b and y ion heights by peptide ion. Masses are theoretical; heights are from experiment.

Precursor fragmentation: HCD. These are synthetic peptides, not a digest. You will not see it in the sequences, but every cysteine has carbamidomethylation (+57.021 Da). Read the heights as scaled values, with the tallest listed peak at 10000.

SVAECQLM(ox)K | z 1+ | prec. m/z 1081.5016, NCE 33
'187.108': 3313 b2;
'258.145': 4802 b3;
'294.148': 8237 y2;
'387.187': 8633 b4;
'407.232': 5488 y3;
'535.291': 3042 y4;
'547.218': 6123 b5;
'675.277': 10000 b6;
'695.321': 8765 y5;
'788.361': 9692 b7;
'824.364': 3684 y6;
'895.401': 4421 y7

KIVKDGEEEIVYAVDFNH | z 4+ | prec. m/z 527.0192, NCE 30
'156.077': 10000 y1;
'209.098': 152 y3++;
'242.186': 253 b2;
'266.611': 96 y4++;
'270.120': 947 y2;
'316.145': 663 y5++;
'341.255': 1143 b3;
'351.664': 80 y6++;
'417.188': 1152 y3;
'433.196': 376 y7++;
'450.245': 130 b8++;
'469.350': 101 b4;
'514.767': 2076 b9++;
'532.215': 4421 y4;
'571.309': 3267 b10++;
'620.843': 2900 b11++;
'631.283': 2556 y5;
'702.321': 1400 y6;
'737.893': 383 b13++;
'770.441': 289 b7;
'865.384': 601 y7;
'1028.526': 443 b9;
'1141.610': 296 b10;
'1240.678': 96 b11

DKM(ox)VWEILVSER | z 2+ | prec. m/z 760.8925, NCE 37
'175.119': 3772 y1;
'244.129': 7290 b2;
'304.162': 490 y2;
'391.165': 1192 b3;
'391.194': 1499 y3;
'490.262': 2211 y4;
'516.265': 58 b8++;
'603.346': 3328 y5;
'703.379': 139 y11++;
'716.430': 4412 y6;
'805.355': 159 b6;
'845.473': 6069 y7;
'918.439': 126 b7;
'1031.552': 10000 y8;
'1130.620': 5000 y9;
'1277.656': 352 y10

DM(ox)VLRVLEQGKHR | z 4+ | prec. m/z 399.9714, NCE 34
'156.593': 2488 y2++;
'175.119': 10000 y1;
'220.640': 470 y3++;
'249.151': 1172 y4++;
'252.137': 480 y6+++;
'263.070': 1945 b2;
'312.178': 7759 y2;
'313.180': 2208 y5++;
'316.165': 168 b5++;
'362.138': 224 b3;
'374.888': 1899 y9+++;
'377.701': 991 y6++;
'412.583': 8203 y10+++;
'434.243': 1416 y7++;
'440.273': 2274 y3;
'445.605': 7700 y11+++;
'483.778': 627 y8++;
'494.617': 443 y12+++;
'497.294': 4041 y4;
'561.828': 553 y9++;
'618.370': 1467 y10++;
'625.353': 1182 y5;
'754.395': 579 y6

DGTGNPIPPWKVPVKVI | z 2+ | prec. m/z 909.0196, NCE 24
'359.265': 1153 y3;
'445.168': 1934 b5;
'542.221': 1142 b6;
'555.386': 3374 y5;
'581.871': 665 y10++;
'582.296': 1146 b11++;
'655.305': 5273 b7;
'686.939': 857 y12++;
'729.891': 540 b14++;
'743.961': 494 y13++;
'772.472': 466 y14++;
'793.938': 1844 b15++;
'843.472': 10000 b16++;
'851.506': 2571 y16++;
'1065.682': 560 y9;
'1162.735': 7939 y10;
'1163.584': 1517 b11;
'1262.653': 2108 b12;
'1372.871': 1094 y12

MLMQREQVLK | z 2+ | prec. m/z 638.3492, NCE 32
'147.113': 8965 y1;
'245.132': 4565 b2;
'260.197': 6284 y2;
'359.265': 992 y3;
'376.172': 692 b3;
'459.220': 2050 b7++;
'508.754': 1434 b8++;
'516.287': 2362 y8++;
'572.829': 2664 y9++;
'660.332': 827 b5;
'789.375': 1792 b6;
'900.526': 1257 y7;
'917.433': 6440 b7;
'1016.502': 10000 b8;
'1031.567': 5830 y8;
'1129.586': 5630 b9;
'1144.651': 1022 y9

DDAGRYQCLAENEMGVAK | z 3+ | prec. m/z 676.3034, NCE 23
'147.113': 1100 y1;
'218.150': 2484 y2;
'231.061': 2764 b2;
'302.098': 587 b3;
'317.218': 415 y3;
'374.240': 1225 y4;
'403.675': 456 b7++;
'439.208': 1212 y8++;
'474.726': 1379 y9++;
'483.690': 6714 b8++;
'505.280': 1881 y5;
'540.232': 5200 b9++;
'575.751': 5151 b10++;
'611.284': 1029 y11++;
'634.323': 1604 y6;
'640.272': 1678 b11++;
'748.366': 5288 y7;
'761.815': 1530 b13++;
'806.343': 1917 b7;
'834.895': 1175 y14++;
'855.846': 1033 b15++;
'863.406': 3708 y15++;
'877.408': 8774 y8;
'898.925': 3872 y16++;
'948.445': 10000 y9;
'966.373': 3923 b8;
'1061.530': 2048 y10;
'1079.458': 1602 b9;
'1150.495': 1324 b10;
'1221.560': 396 y11

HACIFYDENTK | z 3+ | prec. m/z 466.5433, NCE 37
'147.113': 1857 y1;
'185.071': 266 b3++;
'209.103': 7300 b2;
'246.127': 555 y4++;
'248.160': 3552 y2;
'362.203': 2849 y3;
'369.134': 10000 b3;
'482.218': 8120 b4;
'491.246': 2795 y4;
'606.273': 5225 y5;
'629.286': 1508 b5;
'769.336': 4321 y6;
'916.405': 292 y7

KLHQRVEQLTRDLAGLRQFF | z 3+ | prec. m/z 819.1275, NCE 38
'166.086': 10000 y1;
'242.186': 2141 b2;
'313.155': 3275 y2;
'379.245': 2349 b3;
'441.213': 861 y3;
'510.291': 2031 b8++;
'566.833': 1517 b9++;
'597.314': 1281 y4;
'662.362': 755 y11++;
'663.405': 2159 b5;
'695.407': 2071 b11++;
'710.398': 1587 y5;
'718.904': 910 y12++;
'752.921': 7841 b12++;
'762.473': 763 b6;
'767.420': 3110 y6;
'782.933': 3802 y13++;
'809.463': 1855 b13++;
'838.457': 6179 y7;
'844.981': 1262 b14++;
'847.455': 1310 y14++;
'873.492': 4341 b15++;
'891.516': 3268 b7;
'896.989': 2560 y15++;
'930.034': 1825 b16++;
'951.541': 8928 y8;
'1008.085': 1573 b17++;
'1066.568': 4078 y9

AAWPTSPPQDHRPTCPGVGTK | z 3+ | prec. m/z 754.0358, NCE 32
'143.081': 409 b2;
'147.113': 515 y1;
'248.160': 307 y2;
'305.182': 1101 y3;
'329.161': 1208 b3;
'404.250': 238 y4;
'410.205': 208 y8++;
'426.214': 337 b4;
'461.272': 174 y5;
'527.261': 150 b5;
'536.782': 139 y10++;
'558.325': 1414 y6;
'605.311': 4055 y11++;
'614.293': 174 b6;
'662.825': 128 y12++;
'718.355': 406 y7;
'726.854': 477 y13++;
'775.381': 2627 y14++;
'823.907': 10000 y15++;
'867.423': 4651 y16++;
'916.456': 1116 y9;
'917.947': 3237 y17++;
'936.457': 115 b9;
'966.473': 8687 y18++;
'1059.513': 182 y19++;
'1072.557': 455 y10;
'1209.616': 2664 y11;
'1324.643': 213 y12;
'1452.701': 124 y13;
'1549.754': 513 y14;
'1646.807': 163 y15

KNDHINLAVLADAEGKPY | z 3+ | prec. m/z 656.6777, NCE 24
'182.081': 732 y1;
'279.134': 3899 y2;
'297.150': 209 y5++;
'304.661': 41 b5++;
'332.669': 88 y6++;
'358.172': 67 b3;
'361.683': 608 b6++;
'407.229': 334 y3;
'418.225': 1464 b7++;
'425.701': 265 y8++;
'453.743': 6978 b8++;
'464.250': 1479 y4;
'482.243': 982 y9++;
'495.231': 192 b4;
'503.277': 10000 b9++;
'531.777': 237 y10++;
'559.819': 5435 b10++;
'567.295': 43 y11++;
'593.293': 1231 y5;
'595.338': 3540 b11++;
'608.315': 371 b5;
'652.852': 1930 b12++;
'664.330': 1486 y6;
'688.370': 917 b13++;
'722.358': 241 b6;
'752.891': 985 b14++;
'779.357': 3450 y7;
'781.402': 403 b15++;
'805.930': 53 y15++;
'835.442': 393 b7;
'845.450': 2150 b16++;
'850.394': 3821 y8;
'906.479': 1455 b8;
'920.465': 58 y17++;
'963.478': 2018 y9;
'1005.548': 1982 b9;
'1062.547': 775 y10;
'1118.632': 355 b10;
'1133.584': 218 y11;
'1189.669': 128 b11;
'1304.696': 72 b12;
'1375.733': 58 b13;
'1504.775': 45 b14